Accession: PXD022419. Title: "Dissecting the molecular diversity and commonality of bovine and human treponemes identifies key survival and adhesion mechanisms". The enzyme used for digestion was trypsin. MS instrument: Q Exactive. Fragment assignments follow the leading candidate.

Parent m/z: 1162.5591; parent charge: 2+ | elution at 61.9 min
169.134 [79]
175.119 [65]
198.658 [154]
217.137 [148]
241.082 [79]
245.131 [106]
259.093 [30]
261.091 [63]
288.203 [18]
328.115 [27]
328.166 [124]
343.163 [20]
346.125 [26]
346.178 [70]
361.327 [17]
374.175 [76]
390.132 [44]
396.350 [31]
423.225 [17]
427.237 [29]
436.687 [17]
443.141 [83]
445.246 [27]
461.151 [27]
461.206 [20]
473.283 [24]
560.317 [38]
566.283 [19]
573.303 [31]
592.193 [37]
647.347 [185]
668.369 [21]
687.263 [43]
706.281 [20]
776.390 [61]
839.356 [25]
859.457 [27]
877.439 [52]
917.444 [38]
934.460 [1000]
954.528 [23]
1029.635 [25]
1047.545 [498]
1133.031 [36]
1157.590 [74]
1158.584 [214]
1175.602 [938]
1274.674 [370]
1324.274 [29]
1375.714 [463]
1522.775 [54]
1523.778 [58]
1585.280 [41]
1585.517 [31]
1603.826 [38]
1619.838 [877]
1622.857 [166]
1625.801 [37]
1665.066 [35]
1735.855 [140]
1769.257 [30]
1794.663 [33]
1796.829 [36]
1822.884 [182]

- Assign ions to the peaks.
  {"y1": 175.119, "a2": 217.137, "internal EE-H2O": 241.082, "b2": 245.131, "internal EE": 259.093, "internal ME": 261.091, "y2": 288.203, "internal EES-H2O": 328.115, "internal EES": 346.125, "a3": 346.178, "b3": 374.175, "internal MEE": 390.132, "internal PFTV": 445.246, "internal EESD": 461.151, "internal DPFT": 461.206, "y4": 473.283, "y5": 560.317, "internal PFTVQ": 573.303, "y6": 647.347, "b6-H2O": 687.263, "y7": 776.390, "y8": 877.439, "y9": 934.460, "y10": 1047.545, "y11-H2O": 1157.590, "y11-NH3": 1158.584, "y11": 1175.602, "y12": 1274.674, "y13": 1375.714, "y14": 1522.775, "y14 isotope": 1523.778, "y15": 1619.838}

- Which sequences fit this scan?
  LMEESDPFTVQIGTESSANLR
Confidence in the match: almost certain, 99%

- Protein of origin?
  Uncharacterized protein (FUT82_12870, A0A0B7GZW9, Treponema phagedenis), residues 159 to 179.

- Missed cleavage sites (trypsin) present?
  Count: 0.

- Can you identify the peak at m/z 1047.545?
  Assignment for m/z 1047.545: y10, i.e. the last 10 residues (IGTESSANLR), charge 1+.

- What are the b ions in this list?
  b2 and b3.